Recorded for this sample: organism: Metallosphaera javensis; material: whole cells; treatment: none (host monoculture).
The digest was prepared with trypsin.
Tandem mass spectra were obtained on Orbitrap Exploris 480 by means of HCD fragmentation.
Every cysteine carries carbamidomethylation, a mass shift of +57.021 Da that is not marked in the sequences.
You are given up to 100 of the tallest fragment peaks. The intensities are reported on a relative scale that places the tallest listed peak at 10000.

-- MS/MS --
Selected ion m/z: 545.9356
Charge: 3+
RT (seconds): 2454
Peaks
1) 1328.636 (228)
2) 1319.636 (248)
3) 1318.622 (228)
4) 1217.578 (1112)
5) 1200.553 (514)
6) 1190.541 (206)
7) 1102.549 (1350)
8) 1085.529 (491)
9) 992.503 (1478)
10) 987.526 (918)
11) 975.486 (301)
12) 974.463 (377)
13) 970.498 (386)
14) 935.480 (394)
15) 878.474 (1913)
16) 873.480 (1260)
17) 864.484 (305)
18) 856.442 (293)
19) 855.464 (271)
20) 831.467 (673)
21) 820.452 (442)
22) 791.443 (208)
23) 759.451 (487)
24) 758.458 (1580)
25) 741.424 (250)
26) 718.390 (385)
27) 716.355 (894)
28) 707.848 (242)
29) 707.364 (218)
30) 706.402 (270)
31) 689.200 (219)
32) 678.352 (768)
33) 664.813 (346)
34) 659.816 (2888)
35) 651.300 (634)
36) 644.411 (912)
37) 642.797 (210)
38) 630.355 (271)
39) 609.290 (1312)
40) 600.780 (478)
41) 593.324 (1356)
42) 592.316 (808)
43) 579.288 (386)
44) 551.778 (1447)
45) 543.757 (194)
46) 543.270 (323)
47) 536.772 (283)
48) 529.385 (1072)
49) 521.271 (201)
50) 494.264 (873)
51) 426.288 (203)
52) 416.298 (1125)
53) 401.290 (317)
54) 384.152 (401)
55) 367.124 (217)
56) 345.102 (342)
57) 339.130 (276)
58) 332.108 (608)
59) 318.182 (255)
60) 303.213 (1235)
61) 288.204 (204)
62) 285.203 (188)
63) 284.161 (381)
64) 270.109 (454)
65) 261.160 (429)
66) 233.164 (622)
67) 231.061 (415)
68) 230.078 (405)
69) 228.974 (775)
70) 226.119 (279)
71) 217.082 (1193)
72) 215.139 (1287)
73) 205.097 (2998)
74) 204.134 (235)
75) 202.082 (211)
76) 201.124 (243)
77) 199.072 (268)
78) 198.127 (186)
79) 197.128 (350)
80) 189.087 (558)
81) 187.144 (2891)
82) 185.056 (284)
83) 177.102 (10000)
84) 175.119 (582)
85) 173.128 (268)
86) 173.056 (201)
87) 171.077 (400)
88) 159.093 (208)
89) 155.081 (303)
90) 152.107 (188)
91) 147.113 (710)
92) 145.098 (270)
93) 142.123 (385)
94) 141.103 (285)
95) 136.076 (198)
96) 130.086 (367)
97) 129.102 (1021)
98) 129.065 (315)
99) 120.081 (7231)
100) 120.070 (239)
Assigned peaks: imm(F) = 120.081; y1-H2O = 129.102; y1-NH3 = 130.086; y1 = 147.113; a2 = 177.102; internal LT-CO = 187.144; internal TD-CO = 189.087; internal LT-H2O = 197.128; internal TD-H2O = 199.072; internal DN-CO = 202.082; b2 = 205.097; internal LT = 215.139; internal TD = 217.082; internal DN = 230.078; internal DD = 231.061; internal FL-CO = 233.164; internal FL = 261.160; y2-H2O = 285.203; y2 = 303.213; b3 = 318.182; internal TDD = 332.108; internal DDN = 345.102; y3 = 416.298; y8^2 = 494.264; y4 = 529.385; y9-NH3^2 = 543.270; y9^2 = 551.778; y10-NH3^2 = 600.780; y10^2 = 609.290; y5 = 644.411; y11-NH3^2 = 651.300; y11^2 = 659.816; y12-NH3^2 = 707.848; y12^2 = 716.355; y6-NH3 = 741.424; y6 = 758.458; y7-H2O = 855.464; y7 = 873.480; y8-NH3 = 970.498; y8 = 987.526; y9-NH3 = 1085.529; y9 = 1102.549; y10-NH3 = 1200.553; y10 = 1217.578; y11 = 1318.622; y11 iso1 = 1319.636
Call: GFLTDDNDNDIIRK
Assignment confidence: 99%
Modifications: none
Formula: C69H110N20O26
Mass error: -3.1 ppm
Intensity explained: 72%
Backbone bonds with an ion: 12 of 13